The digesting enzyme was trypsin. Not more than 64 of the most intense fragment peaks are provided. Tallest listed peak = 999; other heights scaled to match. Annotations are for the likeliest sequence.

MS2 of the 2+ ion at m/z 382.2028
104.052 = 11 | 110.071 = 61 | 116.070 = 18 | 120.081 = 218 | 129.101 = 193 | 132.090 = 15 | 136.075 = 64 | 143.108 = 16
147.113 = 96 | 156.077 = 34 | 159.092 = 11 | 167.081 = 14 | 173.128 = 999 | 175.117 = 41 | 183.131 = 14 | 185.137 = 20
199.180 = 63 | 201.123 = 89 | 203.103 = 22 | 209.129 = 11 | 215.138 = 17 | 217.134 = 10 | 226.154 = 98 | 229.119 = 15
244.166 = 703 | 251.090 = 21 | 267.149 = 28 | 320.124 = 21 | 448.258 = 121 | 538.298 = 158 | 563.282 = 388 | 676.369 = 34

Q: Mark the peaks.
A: 120.081 is immonium F | 129.101 is y1-H2O | 147.113 is y1 | 173.128 is a2 | 201.123 is b2 | 226.154 is y2-H2O | 229.119 is internal LD | 244.166 is y2 | 320.124 is internal DGF | 448.258 is y4 | 563.282 is y5 | 676.369 is y6

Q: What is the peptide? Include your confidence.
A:
#1 SLDGFPK	very strong, 98%

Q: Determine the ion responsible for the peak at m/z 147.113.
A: That peak, m/z 147.113, is y1: the last residue (K), charge 1+.

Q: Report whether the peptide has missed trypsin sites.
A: Missed sites: 0.